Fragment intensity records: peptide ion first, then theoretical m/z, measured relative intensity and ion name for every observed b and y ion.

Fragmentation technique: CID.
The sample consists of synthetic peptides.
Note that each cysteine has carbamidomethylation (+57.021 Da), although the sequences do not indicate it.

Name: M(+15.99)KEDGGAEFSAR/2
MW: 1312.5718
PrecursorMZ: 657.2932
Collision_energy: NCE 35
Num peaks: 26
246.156 2 y2
276.138 28 b2
333.188 10 y3
353.147 1 b7(2+)
369.182 1 y7(2+)
405.180 25 b3
480.257 28 y4
491.203 1 b9(2+)
520.207 38 b4
534.719 1 b10(2+)
570.237 1 b11(2+)
577.229 5 b5
583.775 9 y11(2+)
609.299 17 y5
634.250 4 b6
680.336 11 y6
705.287 5 b7
737.358 19 y7
794.379 90 y8
834.330 12 b8
909.406 100 y9
981.398 6 b9
1038.449 93 y10
1068.430 2 b10
1139.467 3 b11
1166.544 15 y11

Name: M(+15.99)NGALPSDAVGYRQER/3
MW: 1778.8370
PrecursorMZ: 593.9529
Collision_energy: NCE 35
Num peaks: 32
175.119 1 y1
262.086 4 b2
304.162 1 y2
319.107 3 b3
376.196 1 y5(2+)
390.144 4 b4
404.707 1 y6(2+)
432.220 1 y3
454.241 1 y7(2+)
489.759 7 y8(2+)
503.228 3 b5
547.273 1 y9(2+)
588.321 4 y4
590.789 1 y10(2+)
600.281 1 b6
639.315 100 y11(2+)
687.313 1 b7
695.857 36 y12(2+)
731.376 22 y13(2+)
738.849 1 b14(2+)
751.385 1 y5
759.887 37 y14(2+)
802.340 1 b8
803.370 1 b15(2+)
808.406 2 y6
816.908 7 y15(2+)
873.377 1 b9
907.474 1 y7
972.445 1 b10
978.512 1 y8
1029.467 1 b11
1476.690 1 b14

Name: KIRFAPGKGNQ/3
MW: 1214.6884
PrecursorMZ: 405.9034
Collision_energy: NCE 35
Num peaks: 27
147.076 17 y1
199.647 1 b3(2+)
242.186 1 b2
252.132 1 y5(2+)
261.119 1 y2
273.182 1 b4(2+)
300.659 100 y6(2+)
308.700 19 b5(2+)
318.141 2 y3
357.227 24 b6(2+)
385.737 19 b7(2+)
398.287 2 b3
446.236 2 y4
449.785 4 b8(2+)
478.295 4 b9(2+)
503.257 12 y5
535.317 74 b10(2+)
544.304 62 y10(2+)
545.356 56 b4
600.310 50 y6
616.393 10 b5
671.347 1 y7
713.446 1 b6
770.467 1 b7
818.416 1 y8
898.562 1 b8
955.584 1 b9

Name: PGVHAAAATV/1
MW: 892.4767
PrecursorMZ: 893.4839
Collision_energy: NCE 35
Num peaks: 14
254.150 1 b3
290.171 1 y3
361.208 1 y4
391.209 8 b4
432.245 1 y5
462.246 17 b5
503.282 1 y6
533.283 26 b6
604.320 47 b7
640.341 9 y7
675.357 100 b8
739.410 1 y8
776.405 85 b9
796.431 1 y9

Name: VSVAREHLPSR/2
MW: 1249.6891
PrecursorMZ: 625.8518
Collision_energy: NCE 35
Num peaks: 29
175.119 1 y1
187.108 3 b2
257.161 1 b5(2+)
262.151 3 y2
286.176 3 b3
305.177 2 y5(2+)
357.213 4 b4
359.204 55 y3
390.212 3 b7(2+)
446.754 11 b8(2+)
447.749 5 y7(2+)
472.288 28 y4
483.267 8 y8(2+)
495.280 6 b9(2+)
513.314 28 b5
532.802 14 y9(2+)
538.796 10 b10(2+)
576.318 9 y10(2+)
609.347 89 y5
642.357 39 b6
738.389 37 y6
779.416 26 b7
892.500 100 b8
894.490 2 y7
965.528 1 y8
989.553 3 b9
1064.596 1 y9
1076.585 11 b10
1151.628 1 y10